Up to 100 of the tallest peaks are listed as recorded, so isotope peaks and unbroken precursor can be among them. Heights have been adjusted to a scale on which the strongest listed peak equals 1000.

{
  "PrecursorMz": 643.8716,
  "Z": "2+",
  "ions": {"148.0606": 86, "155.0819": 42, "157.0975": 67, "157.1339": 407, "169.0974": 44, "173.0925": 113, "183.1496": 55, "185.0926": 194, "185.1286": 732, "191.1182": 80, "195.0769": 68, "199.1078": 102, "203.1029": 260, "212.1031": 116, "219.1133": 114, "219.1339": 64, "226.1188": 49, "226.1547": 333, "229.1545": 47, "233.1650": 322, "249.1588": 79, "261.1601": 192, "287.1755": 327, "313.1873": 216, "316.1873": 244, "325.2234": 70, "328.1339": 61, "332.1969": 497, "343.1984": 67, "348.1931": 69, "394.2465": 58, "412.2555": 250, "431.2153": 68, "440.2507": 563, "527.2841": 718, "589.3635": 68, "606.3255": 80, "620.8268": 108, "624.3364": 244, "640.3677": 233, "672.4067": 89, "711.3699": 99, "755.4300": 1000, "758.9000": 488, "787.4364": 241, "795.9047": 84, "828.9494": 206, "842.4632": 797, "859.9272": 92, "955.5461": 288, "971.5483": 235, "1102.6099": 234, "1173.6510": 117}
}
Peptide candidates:
1) IAFLSPKVDPSL (99%)
PTMs: none
Chemical formula: C61H99N13O17
Calculated mass: 1285.7282 Da
Mass error: +0.4 ppm
Cleavages seen: 8 of 11
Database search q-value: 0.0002
Protein: Protein RER1 (Rer1, Q9CQU3)
Residues whose order the peaks leave open: P6-V8, S11-L12
Assigned peaks:
| m/z | ion |
|---|---|
| 157.0975 | int SP-CO |
| 157.1339 | a2 |
| 185.0926 | int SP |
| 185.1286 | b2 |
| 191.1182 | int AF-CO |
| 219.1133 | int AF |
| 219.1339 | y2 |
| 226.1547 | int PK |
| 233.1650 | int FL-CO |
| 261.1601 | int FL |
| 313.1873 | int SPK |
| 316.1873 | y3 |
| 325.2234 | int PKV |
| 332.1969 | b3 |
| 343.1984 | int KVD |
| 348.1931 | int FLS |
| 412.2555 | int SPKV |
| 431.2153 | y4 |
| 440.2507 | int PKVD |
| 624.3364 | int PKVDPS |
| 640.3677 | y6-H2O |
| 755.4300 | y7 |
| 842.4632 | y8 |
| 955.5461 | y9 |
| 971.5483 | b9 |
| 1102.6099 | y10 |
| 1173.6510 | y11 |

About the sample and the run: The analysis was done without digesting the sample with a protease. MS/MS acquired on Q Exactive.